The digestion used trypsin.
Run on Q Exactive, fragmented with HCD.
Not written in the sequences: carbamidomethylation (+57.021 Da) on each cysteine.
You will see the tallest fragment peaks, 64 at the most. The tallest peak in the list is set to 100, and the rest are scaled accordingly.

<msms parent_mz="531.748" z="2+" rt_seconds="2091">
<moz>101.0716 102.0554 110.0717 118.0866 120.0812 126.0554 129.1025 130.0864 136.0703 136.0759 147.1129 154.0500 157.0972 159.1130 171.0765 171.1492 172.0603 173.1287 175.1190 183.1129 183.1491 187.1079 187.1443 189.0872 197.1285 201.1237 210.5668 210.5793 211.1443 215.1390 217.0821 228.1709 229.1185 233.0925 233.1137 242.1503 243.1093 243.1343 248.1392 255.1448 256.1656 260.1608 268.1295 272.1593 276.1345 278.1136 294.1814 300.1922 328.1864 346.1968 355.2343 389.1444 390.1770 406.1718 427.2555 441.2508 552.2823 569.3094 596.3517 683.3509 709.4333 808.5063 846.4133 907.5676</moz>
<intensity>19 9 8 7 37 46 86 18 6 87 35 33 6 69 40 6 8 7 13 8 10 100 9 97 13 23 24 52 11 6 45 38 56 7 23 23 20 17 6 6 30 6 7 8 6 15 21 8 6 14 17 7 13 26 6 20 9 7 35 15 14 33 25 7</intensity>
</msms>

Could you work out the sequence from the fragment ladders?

The neutral mass calculated from the precursor m/z 531.748 and charge 2+ is 1061.481 Da.

y-ion series, C-terminus onward, starting at 19.018 (water plus a proton):
y1 147.1129: +128.0951 = K
y2 294.1814: +147.0685 = F
y3 441.2508: +147.0694 = F
y4 569.3094: +128.0586 = Q
y5 683.3509: +114.0415 = N
y6 846.4133: +163.0624 = Y
The whole peptide (MH+) lies 216.08 above the last y ion, matching maybe D + T, or E + S; order not shown

These singly charged ions give only part of the sequence: [216.08 Da]YNQFFK.

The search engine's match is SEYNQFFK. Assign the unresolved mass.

The gap of 216.08 is SE, calculated 216.075.
Total: 1061.482 Da calculated, 1061.481 Da from the precursor.

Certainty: 0.99
Peak assignments: 101.0716 = imm(Q), 102.0554 = imm(E), 120.0812 = imm(F), 129.1025 = y1-H2O, 130.0864 = y1-NH3, 136.0759 = imm(Y), 147.1129 = y1, 189.0872 = a2, 217.0821 = b2, 294.1814 = y2, 390.1770 = int(NQF), 406.1718 = int(YNQ), 441.2508 = y3, 552.2823 = y4-NH3, 569.3094 = y4, 683.3509 = y5, 846.4133 = y6